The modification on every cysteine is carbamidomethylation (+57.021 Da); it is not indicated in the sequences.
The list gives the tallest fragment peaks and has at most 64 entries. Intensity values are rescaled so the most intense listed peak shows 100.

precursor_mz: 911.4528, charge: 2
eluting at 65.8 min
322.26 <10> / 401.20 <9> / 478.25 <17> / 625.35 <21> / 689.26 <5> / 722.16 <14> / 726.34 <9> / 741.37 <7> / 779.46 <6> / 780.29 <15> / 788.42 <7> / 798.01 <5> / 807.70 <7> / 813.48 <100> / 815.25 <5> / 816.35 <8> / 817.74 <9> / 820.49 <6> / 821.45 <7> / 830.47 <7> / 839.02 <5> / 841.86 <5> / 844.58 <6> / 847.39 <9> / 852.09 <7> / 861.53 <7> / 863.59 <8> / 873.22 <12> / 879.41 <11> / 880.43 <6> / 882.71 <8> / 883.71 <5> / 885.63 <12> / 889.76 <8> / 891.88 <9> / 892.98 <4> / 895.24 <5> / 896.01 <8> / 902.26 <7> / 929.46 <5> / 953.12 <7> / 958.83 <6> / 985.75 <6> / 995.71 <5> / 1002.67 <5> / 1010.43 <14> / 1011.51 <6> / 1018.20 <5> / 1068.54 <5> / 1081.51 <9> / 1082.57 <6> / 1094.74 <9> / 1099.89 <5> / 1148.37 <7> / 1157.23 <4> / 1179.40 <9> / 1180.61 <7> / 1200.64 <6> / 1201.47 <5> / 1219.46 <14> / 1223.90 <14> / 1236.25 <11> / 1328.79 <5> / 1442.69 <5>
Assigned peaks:
y_3 +IIR	401.20
y_7	847.39
y_8 +Y	1010.43
y_9 +A	1081.51
y_12 +PTY	1442.69
y_12 2+	722.16
y_13 2+ +D	779.46
b_6	741.37
y_7-NH3	830.47
y_8 isotope	1011.51
y_9 isotope	1082.57
Proposed sequence: TYDPTYAYEM[Oxidation]AVIIR
Assignment confidence: fairly confident
Runners-up: nothing close
Mods: oxidation on M10; Calculated mass: 1820.8655 Da; Precursor error: +14.0 ppm; Cleavages seen: 6 of 14

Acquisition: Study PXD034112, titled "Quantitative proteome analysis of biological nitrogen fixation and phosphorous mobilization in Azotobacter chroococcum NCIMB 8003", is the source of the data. Sample conditions: organism: Azotobacter chroococcum; strain: NCIMB 8003; material: cells. Digestion enzyme: trypsin. Acquisition: CID on Orbitrap Fusion. Fragments were measured at unit resolution, so match them within 0.5 m/z.